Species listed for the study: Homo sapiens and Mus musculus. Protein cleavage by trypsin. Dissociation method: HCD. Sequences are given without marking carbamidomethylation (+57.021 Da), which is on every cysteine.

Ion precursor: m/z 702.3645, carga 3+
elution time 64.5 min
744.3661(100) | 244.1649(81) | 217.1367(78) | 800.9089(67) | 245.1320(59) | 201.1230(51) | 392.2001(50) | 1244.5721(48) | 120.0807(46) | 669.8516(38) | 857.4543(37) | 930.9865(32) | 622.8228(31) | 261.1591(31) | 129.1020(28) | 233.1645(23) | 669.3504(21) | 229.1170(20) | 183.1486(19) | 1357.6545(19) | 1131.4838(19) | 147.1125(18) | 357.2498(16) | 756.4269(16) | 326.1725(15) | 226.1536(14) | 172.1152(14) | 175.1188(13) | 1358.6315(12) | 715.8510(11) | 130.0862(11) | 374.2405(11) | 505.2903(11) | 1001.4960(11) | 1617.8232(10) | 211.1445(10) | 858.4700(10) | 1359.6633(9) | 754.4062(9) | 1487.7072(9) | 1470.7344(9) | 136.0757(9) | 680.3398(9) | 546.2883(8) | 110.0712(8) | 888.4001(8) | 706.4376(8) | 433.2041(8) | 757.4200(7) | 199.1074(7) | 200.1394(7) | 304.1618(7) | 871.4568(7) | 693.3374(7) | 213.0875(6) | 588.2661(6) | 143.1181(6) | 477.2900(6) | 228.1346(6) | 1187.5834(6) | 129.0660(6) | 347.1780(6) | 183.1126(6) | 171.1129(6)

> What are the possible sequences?
  MLFLLGADGGCITRQDLPK (very high, 99%)

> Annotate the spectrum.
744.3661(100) [y14²⁺] | 244.1649(81) [y2] | 217.1367(78) [a2] | 800.9089(67) [y15²⁺] | 245.1320(59) [b2] | 201.1230(51) [internal-DL-CO] | 392.2001(50) [b3] | 1244.5721(48) [?] | 120.0807(46) [immonium F] | 669.8516(38) [?] | 857.4543(37) [y16²⁺] | 930.9865(32) [y17²⁺] | 622.8228(31) [y11²⁺] | 261.1591(31) [internal-LF] | 129.1020(28) [y1-H2O] | 233.1645(23) [internal-LF-CO] | 669.3504(21) [?] | 229.1170(20) [internal-DL] | 183.1486(19) [internal-LP-CO] | 1357.6545(19) [?] | 1131.4838(19) [?] | 147.1125(18) [y1] | 357.2498(16) [y3] | 756.4269(16) [y6] | 326.1725(15) [internal-DLP] | 226.1536(14) [y2-H2O] | 172.1152(14) [?] | 175.1188(13) [?] | 1358.6315(12) [?] | 715.8510(11) [y13²⁺] | 130.0862(11) [y1-NH3] | 374.2405(11) [internal-LFL] | 505.2903(11) [b4] | 1001.4960(11) [?] | 1617.8232(10) [?] | 211.1445(10) [internal-LP] | 858.4700(10) [?] | 1359.6633(9) [y12] | 754.4062(9) [?] | 1487.7072(9) [?] | 1470.7344(9) [?] | 136.0757(9) [?] | 680.3398(9) [y12²⁺] | 546.2883(8) [?] | 110.0712(8) [?] | 888.4001(8) [?] | 706.4376(8) [?] | 433.2041(8) [?] | 757.4200(7) [?] | 199.1074(7) [?] | 200.1394(7) [?] | 304.1618(7) [?] | 871.4568(7) [?] | 693.3374(7) [?] | 213.0875(6) [?] | 588.2661(6) [?] | 143.1181(6) [internal-LG-CO] | 477.2900(6) [a4] | 228.1346(6) [?] | 1187.5834(6) [?] | 129.0660(6) [internal-GA] | 347.1780(6) [?] | 183.1126(6) [?] | 171.1129(6) [internal-LG]

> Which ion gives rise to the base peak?
Peak at m/z 744.3661, assigned y14²⁺: the last 14 residues (GADGGCITRQDLPK), charge 2+.